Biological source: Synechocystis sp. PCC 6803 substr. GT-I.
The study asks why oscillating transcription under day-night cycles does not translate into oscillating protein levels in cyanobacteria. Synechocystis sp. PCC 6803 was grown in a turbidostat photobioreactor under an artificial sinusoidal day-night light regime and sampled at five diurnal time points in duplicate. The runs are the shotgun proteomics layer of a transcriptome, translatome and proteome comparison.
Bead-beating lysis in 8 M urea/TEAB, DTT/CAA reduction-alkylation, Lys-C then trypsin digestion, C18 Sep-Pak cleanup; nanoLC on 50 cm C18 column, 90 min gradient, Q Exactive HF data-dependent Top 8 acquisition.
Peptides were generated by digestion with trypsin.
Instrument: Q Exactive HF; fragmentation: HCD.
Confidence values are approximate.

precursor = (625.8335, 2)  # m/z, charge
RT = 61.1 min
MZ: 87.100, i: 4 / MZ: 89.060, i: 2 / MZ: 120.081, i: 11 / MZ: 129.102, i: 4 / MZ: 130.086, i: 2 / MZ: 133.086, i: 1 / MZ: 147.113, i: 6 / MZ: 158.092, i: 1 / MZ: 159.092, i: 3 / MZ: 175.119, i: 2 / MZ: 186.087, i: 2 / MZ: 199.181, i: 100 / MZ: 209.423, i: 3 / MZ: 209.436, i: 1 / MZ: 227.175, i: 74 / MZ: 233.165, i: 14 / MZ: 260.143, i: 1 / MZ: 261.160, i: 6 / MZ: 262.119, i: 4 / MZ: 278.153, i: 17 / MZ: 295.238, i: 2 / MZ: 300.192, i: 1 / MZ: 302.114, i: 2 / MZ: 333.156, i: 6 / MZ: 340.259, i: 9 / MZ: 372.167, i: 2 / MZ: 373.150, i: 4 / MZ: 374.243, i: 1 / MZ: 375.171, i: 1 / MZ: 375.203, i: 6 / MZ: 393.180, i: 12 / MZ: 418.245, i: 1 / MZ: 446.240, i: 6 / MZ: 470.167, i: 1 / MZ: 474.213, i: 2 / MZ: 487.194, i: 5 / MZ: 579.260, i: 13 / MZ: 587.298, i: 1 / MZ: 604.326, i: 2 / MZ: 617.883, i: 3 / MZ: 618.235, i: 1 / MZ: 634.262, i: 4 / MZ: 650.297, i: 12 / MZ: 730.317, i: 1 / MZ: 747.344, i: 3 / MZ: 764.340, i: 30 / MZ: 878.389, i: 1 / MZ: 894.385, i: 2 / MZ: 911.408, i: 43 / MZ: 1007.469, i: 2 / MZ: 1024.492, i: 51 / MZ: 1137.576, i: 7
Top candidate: LLLFNAWDMK 99%
Mods: none; Calculated monoisotopic mass: 1249.6529 Da; Precursor error: -0.4 ppm; Share of listed intensity explained: 93%; Protein's organism: Synechocystis sp.; Measured neutral mass: 1249.652 Da
Peak annotations: 147.11 = y(1), 278.15 = y(2), 393.18 = y(3), 579.26 = y(4), 650.30 = y(5), 764.34 = y(6), 911.41 = y(7), 1024.49 = y(8), 1137.58 = y(9), 227.18 = b(2), 340.26 = b(3), 129.10 = y(1)-18, 130.09 = y(1)-17, 260.14 = y(2)-18, 375.17 = y(3)-18, 894.39 = y(7)-17, 1007.47 = y(8)-17, 199.18 = a(2), 158.09 = internal-NA-28, 186.09 = internal-NA, 233.17 = internal-LF-28, 261.16 = internal-LF, 262.12 = internal-FN, 302.11 = internal-WD, 333.16 = internal-FNA, 372.17 = internal-NAW, 373.15 = internal-AWD, 374.24 = internal-LLF, 375.20 = internal-LFN, 446.24 = internal-LFNA, 487.19 = internal-NAWD, 120.08 = Imm-F, 159.09 = Imm-W